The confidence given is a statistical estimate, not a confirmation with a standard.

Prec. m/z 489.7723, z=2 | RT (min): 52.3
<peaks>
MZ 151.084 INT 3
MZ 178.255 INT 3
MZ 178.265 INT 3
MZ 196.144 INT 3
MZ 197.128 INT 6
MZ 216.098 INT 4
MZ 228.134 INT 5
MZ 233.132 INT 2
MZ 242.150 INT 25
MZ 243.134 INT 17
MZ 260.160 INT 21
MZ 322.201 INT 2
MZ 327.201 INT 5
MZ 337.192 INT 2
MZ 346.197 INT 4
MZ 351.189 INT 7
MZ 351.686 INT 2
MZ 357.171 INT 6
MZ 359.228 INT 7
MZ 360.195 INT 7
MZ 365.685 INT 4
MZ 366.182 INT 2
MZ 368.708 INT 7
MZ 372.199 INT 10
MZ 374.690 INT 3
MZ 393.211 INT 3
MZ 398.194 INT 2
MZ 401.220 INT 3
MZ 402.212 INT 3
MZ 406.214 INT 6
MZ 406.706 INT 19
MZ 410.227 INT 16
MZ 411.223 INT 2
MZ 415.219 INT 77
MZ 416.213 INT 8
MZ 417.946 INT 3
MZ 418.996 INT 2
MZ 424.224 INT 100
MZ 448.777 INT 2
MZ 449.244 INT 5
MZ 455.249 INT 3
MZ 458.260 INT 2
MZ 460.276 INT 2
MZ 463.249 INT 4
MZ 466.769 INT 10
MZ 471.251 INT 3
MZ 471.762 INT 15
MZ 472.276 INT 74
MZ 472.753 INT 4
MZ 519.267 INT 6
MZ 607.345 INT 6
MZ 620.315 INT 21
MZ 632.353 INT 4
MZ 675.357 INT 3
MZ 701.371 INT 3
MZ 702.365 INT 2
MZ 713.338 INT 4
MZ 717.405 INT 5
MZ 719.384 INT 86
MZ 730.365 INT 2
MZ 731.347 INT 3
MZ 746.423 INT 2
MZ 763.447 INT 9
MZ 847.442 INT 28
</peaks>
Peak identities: 260.160 y(2) +QI; 359.228 y(3) +V; 460.276 y(4) +T; 607.345 y(5) +F; 763.447 y(6) +R; 216.098 b(2) +SQ; 372.199 b(3) +R; 519.267 b(4) +F; 620.315 b(5) +T; 719.384 b(6) +V; 360.195 b(6)(2+); 847.442 b(7) +Q; 424.224 b(7)(2+); 242.150 y(2)-H2O; 243.134 y(2)-NH3; 746.423 y(6)-NH3; 701.371 b(6)-H2O; 351.189 b(6)-H2O(2+); 351.686 b(6)-NH3(2+); 415.219 b(7)-H2O(2+); 228.134 int(VQ)
Best match: SQRFTVQI
Confidence in the match: 99%
Modifications: none; Theoretical neutral mass: 977.5294 Da; Precursor error: +0.6 ppm; Backbone bonds with an ion: 6 of 7; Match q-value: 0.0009; Protein match: Transcription initiation factor TFIID subunit 9B (TAF9B, Q9HBM6); Protein positions: 180-187; Taxon: Homo sapiens; Order taken from the database: S1-Q2

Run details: The specimen is from Homo sapiens. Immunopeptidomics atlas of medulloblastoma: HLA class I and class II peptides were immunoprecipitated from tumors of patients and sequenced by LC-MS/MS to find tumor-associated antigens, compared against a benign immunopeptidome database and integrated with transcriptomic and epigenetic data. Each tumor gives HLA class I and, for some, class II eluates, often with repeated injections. The sample: material: brain tumor tissue; clinical group: medulloblastoma; extract: HLA class I immunoprecipitation (W6/32). The experiment did not involve protease digestion of the sample. Instrument = Orbitrap Fusion Lumos; fragmentation = CID.